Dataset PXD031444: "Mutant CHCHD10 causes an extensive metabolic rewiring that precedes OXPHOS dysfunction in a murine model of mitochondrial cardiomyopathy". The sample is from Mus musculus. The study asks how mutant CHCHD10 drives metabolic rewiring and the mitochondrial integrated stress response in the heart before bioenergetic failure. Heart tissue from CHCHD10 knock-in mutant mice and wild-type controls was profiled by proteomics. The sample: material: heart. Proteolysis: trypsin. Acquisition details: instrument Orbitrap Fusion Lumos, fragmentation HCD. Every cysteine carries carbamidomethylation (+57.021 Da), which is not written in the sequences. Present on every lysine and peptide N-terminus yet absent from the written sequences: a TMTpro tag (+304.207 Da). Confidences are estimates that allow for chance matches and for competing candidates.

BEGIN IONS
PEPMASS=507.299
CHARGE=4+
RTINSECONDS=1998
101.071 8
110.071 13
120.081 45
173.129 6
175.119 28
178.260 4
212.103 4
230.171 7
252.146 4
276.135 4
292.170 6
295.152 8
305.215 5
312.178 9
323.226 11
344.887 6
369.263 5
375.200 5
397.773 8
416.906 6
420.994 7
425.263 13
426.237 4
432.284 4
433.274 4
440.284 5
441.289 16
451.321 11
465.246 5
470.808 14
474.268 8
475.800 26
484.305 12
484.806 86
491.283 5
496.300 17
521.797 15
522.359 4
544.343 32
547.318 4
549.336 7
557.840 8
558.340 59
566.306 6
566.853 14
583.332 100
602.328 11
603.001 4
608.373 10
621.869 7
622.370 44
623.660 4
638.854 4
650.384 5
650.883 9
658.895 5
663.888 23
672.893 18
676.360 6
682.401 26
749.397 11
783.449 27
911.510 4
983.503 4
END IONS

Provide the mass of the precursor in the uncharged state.
The neutral mass is 2025.167 Da, from (m/z − 1.00728) × 4.

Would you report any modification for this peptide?
No, there is none to report.

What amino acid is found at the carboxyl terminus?
Arginine [R].

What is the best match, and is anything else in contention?
KGSSFQTVSALHR
Posterior probability: 0.99
Not ruled out: none

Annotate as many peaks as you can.
Imm-Q 101.07
Imm-H 110.07
Imm-F 120.08
y1 175.12
int(FQ) 276.14
y5++ 292.17
y2-NH3 295.15
intact tag 305.22
y2 312.18
b1++ 369.26
b2++ 397.77
y3 425.26
b3-H2O++ 432.28
b3++ 441.29
b4-H2O++ 475.80
b4++ 484.81
y4 496.30
b5-H2O++ 549.34
b5++ 558.34
y5-NH3 566.31
y5 583.33
b6++ 622.37
b7-H2O++ 663.89
b7++ 672.89
y6 682.40
y7 783.45
y8 911.51

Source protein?
Myosin-6 (Myh6, Q02566), residues 642 to 654 (other genes whose proteins hold it: 1).

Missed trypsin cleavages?
1: after K1.

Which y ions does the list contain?
y1, y2, y3, y4, y5, y6, y7 and y8.